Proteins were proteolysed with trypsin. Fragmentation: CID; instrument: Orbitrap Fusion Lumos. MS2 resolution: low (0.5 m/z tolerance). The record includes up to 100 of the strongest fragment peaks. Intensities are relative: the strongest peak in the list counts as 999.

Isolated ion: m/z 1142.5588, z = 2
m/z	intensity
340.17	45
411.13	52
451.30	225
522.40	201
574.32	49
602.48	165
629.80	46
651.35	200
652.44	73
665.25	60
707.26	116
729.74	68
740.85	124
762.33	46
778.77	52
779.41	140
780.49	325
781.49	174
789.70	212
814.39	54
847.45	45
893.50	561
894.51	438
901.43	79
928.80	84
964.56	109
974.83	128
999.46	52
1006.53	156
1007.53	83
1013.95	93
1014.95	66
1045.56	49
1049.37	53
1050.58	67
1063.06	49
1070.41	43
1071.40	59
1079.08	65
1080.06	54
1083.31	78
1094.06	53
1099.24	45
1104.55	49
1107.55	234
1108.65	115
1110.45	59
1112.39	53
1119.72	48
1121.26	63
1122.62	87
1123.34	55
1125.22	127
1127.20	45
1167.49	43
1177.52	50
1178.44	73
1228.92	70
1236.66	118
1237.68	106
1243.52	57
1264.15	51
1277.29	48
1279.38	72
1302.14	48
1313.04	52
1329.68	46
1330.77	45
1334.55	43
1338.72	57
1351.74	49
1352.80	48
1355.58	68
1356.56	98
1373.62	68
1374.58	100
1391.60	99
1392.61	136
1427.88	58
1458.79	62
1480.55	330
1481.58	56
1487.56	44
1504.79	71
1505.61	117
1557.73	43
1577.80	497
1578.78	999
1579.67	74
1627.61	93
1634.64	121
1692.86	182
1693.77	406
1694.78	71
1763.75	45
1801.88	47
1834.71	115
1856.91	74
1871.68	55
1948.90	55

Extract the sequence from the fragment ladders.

Neutral precursor mass: 2283.103 Da, from m/z 1142.5588 at charge 2+.

Beginning at water plus a proton (19.018), read the y ions from the C-terminus:
y1 451.30: +432.28 = K(+304.21)
y2 522.40: +71.10 = A
y3 651.35: +128.95 = E
y4 780.49: +129.14 = E
y5 893.50: +113.01 = L/I
y6 1006.53: +113.03 = L/I
y7 1107.55: +101.02 = T
y8 1236.66: +129.11 = E
y9 1351.74: +115.08 = D
y10 1480.55: +128.81 = E
y11 1577.80: +97.25 = P
y12 1692.86: +115.06 = D
Gap from the last y ion to MH+: 591.25 = a gap of unknown composition

The b series goes from the N-terminus, and its starting value is a proton (1.007):
b 707.26: +706.25 = a gap of unknown composition
b 1177.52: +470.26 = a gap of unknown composition
b 1391.60: +214.08 = tentatively D + V, or L/I + T, order unknown

The steps fix [591.25 Da]DPEDETLLEEAK[TMTpro], where a mass stands for residues that they leave open. Each L may be isoleucine.

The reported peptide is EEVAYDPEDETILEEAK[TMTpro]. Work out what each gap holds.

- EEVAY: calculated 591.254, observed 591.25
Total: 2283.097 Da calculated, 2283.103 Da from the precursor.

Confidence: 0.99
Annotated peaks: 340.17 b3-H2O, 411.13 b4-H2O, 451.30 y1, 522.40 y2, 574.32 b5-H2O, 651.35 y3, 652.44 y3 M+1, 707.26 b6, 740.85 y10 2+, 762.33 y4-H2O, 780.49 y4, 781.49 y4 M+1, 789.70 y11 2+, 893.50 y5, 928.80 y13 2+, 1006.53 y6, 1007.53 y6 M+1, 1013.95 y15 2+, 1107.55 y7, 1108.65 y7 M+1, 1177.52 b10, 1236.66 y8, 1237.68 y8 M+1, 1351.74 y9, 1352.80 y9 M+1, 1373.62 b12-H2O, 1374.58 b12-NH3, 1391.60 b12, 1480.55 y10, 1481.58 y10 M+1, 1577.80 y11, 1692.86 y12